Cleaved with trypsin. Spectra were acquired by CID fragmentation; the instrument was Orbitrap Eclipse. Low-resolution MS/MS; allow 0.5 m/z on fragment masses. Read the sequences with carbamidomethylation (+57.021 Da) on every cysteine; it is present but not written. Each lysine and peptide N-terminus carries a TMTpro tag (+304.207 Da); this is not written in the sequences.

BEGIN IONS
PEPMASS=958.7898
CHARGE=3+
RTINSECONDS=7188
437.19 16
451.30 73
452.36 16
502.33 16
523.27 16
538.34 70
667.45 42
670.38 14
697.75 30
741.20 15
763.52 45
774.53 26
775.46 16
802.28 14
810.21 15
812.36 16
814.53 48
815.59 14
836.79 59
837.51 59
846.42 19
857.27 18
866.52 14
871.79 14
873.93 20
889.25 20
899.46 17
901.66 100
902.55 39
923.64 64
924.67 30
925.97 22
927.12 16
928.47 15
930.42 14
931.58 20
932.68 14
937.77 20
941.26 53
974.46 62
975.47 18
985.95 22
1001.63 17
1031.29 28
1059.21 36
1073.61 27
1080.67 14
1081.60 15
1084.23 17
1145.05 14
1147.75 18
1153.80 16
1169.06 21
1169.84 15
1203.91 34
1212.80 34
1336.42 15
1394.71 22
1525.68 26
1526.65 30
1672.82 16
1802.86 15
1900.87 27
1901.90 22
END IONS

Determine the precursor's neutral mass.
(m/z − 1.00728) × 3 = 2873.348 Da.

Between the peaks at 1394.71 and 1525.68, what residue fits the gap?
Gap: 130.97 | Match: methionine (M) | Residue mass: 131.04

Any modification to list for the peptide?
No.

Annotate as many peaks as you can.
451.30,y1 +K
538.34,y2 +S
667.45,y3 +E
814.53,y4 +F
974.46,y5 +C
1073.61,y6 +V
741.20,y9^2+ +MFE
937.77,y12^2+ +DYD
523.27,b2 +FA
670.38,b3 +F
1394.71,b9
697.75,b9^2+
1525.68,b10 +M
763.52,b10^2+
1672.82,b11 +F
836.79,b11^2+
901.66,b12^2+ +E
1900.87,b13 +V
1031.29,b14^2+ +C
1169.06,b16^2+ +FE
1212.80,b17^2+ +S
928.47,y12-18^2+
815.59,y4 iso1
975.47,y5 iso1
1526.65,b10 iso1
1901.90,b13 iso1

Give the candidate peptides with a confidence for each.
FAFTTEDYDMFEVCFESK
Match probability: 0.99

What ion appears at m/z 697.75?
What appears at m/z 697.75 is b9^2+, namely the first 9 residues (FAFTTEDYD), charge 2+.

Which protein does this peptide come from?
Transmembrane emp24 domain-containing protein 10 (TMED10, P49755), residues 95 to 112.